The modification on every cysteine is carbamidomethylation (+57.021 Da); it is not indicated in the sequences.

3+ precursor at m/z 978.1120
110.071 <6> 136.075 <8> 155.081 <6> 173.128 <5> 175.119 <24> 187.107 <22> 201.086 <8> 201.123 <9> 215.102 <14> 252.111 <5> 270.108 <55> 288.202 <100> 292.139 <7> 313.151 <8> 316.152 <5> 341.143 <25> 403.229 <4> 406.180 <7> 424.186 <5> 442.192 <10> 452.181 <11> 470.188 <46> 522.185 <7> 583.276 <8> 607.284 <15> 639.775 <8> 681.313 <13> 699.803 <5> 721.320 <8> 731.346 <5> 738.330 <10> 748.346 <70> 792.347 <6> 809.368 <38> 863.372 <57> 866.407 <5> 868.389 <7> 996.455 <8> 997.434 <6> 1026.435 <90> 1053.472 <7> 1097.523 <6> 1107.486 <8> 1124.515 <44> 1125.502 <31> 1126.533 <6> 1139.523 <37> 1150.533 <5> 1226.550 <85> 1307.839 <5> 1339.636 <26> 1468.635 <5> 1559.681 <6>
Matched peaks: y1 +R (175.12) | y2 +I (288.20) | y3 +D (403.23) | y6 +SEE (748.35) | y7 +D (863.37) | y8 +Y (1026.44) | y9 +L (1139.52) | y10 +S (1226.55) | y11 +L (1339.64) | b2 +DV (215.10) | b3 +T (316.15) | b6 +PGH (607.28) | b7 +N (721.32) | b8 +F (868.39) | b9 +Q (996.46) | b10 +G (1053.47) | b11 +A (1124.52) | b11-NH3 (1107.49) | a2 (187.11) | int. PG (155.08) | int. VT-CO (173.13) | int. AE (201.09) | int. VT (201.12) | int. PGD (270.11) | int. PGH (292.14) | int. APGD (341.14) | int. PGHN (406.18) | int. PGDAE (470.19) | int. PGHNFQ (681.31) | Imm-H (110.07) | Imm-Y (136.08)
Match: DVTPGHNFQGAPGDAELSLYDSEEDIR [very strong]
Modified residues: none; Chemical formula: C125H186N34O48; Calculated mass: 2931.3159 Da; Precursor error: -0.6 ppm; Matched intensity: 81%; Bonds covered: 17 of 26

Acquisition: Recorded for this sample: material: cells. The digesting enzyme was trypsin. Note that the instrument was Orbitrap Fusion Lumos.